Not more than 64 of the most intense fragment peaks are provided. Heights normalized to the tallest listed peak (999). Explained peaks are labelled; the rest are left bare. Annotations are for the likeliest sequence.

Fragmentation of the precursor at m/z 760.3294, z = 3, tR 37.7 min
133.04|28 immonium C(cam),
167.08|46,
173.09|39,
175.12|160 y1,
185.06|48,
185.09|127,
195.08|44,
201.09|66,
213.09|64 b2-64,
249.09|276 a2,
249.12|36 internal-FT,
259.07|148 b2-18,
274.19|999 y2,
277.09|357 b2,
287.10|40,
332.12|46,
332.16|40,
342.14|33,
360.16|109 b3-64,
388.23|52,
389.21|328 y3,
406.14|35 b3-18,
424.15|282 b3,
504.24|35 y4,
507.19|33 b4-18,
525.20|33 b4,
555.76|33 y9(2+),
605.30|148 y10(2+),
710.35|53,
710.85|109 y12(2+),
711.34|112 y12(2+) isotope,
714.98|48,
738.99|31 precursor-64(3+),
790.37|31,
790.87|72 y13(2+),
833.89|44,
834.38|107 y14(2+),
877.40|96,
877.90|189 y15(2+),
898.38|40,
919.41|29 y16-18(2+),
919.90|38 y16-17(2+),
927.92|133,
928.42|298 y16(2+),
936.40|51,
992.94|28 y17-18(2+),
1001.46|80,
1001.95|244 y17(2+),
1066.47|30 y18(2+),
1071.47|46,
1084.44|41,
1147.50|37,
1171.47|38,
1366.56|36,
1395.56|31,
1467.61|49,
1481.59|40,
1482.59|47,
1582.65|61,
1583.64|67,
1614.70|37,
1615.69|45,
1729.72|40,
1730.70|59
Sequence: M[+15.9949]EFTSSC[+57.0215]PNVSERSFDN[+0.9840]VR (confident, 99%)
Modified residues: oxidation on M1, carbamidomethylation on C7 and deamidation on N17 | Chemical formula: C93H143N27O36S2 | Monoisotopic mass: 2277.9630 Da | Explained intensity: 71% | Bond coverage: 13 of 18 | Source protein: Beta-crystallin A3 (CRYBA1, P05813) | Location: 46-64 | Species: Homo sapiens | Residues the ladder does not order: P8-N9, S11-F15

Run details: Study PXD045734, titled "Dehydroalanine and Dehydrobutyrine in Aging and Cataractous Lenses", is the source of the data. The sample was sourced from Homo sapiens. Recorded for this sample: material: lens fiber cells; extract: urea-insoluble fraction; lens region: inner nucleus. The digestion used trypsin. Instrument and fragmentation method: Q Exactive, HCD.